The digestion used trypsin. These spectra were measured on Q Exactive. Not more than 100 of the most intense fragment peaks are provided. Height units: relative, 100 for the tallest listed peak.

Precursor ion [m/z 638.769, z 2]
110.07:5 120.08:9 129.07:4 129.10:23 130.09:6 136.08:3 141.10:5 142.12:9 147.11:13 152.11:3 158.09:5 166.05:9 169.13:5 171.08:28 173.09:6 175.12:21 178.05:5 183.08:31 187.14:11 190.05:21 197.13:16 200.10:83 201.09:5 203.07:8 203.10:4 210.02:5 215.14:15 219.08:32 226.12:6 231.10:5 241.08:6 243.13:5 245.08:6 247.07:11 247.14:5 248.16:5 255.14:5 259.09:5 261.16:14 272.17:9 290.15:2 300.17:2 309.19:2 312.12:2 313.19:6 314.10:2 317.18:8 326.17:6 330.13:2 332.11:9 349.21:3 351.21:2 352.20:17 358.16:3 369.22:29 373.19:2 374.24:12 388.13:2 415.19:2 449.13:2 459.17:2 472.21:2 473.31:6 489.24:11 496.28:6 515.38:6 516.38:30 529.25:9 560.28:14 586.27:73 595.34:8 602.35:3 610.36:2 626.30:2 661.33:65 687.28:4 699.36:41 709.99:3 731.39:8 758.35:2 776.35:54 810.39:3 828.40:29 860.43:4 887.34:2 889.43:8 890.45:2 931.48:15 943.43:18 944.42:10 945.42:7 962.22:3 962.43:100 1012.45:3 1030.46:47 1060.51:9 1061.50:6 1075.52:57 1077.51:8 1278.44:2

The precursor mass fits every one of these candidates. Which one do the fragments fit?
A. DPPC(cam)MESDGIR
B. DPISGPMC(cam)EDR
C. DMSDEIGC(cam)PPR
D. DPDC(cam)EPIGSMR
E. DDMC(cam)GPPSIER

It's C: DMSDEIGC(cam)PPR.

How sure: 99%
Explained peaks: [(158.09, "y1-NH3"), (175.12, "y1"), (219.08, "a2"), (247.07, "b2"), (255.14, "y2-NH3"), (272.17, "y2"), (314.10, "int. SDE-H2O"), (332.11, "int. SDE"), (351.21, "y3-H2O"), (352.20, "y3-NH3"), (358.16, "int. DEI"), (369.22, "y3"), (449.13, "b4"), (529.25, "y4"), (586.27, "y5"), (699.36, "y6"), (810.39, "y7-H2O"), (828.40, "y7"), (943.43, "y8"), (1012.45, "y9-H2O"), (1030.46, "y9")]
Probable co-eluting peptide: LTEAEEEVLNK [z=2] - y1 147.11, b2 215.14, y2 261.16, y3 374.24, y4 473.31, y5 602.35, y7 860.43, y8 931.48, y9 1060.51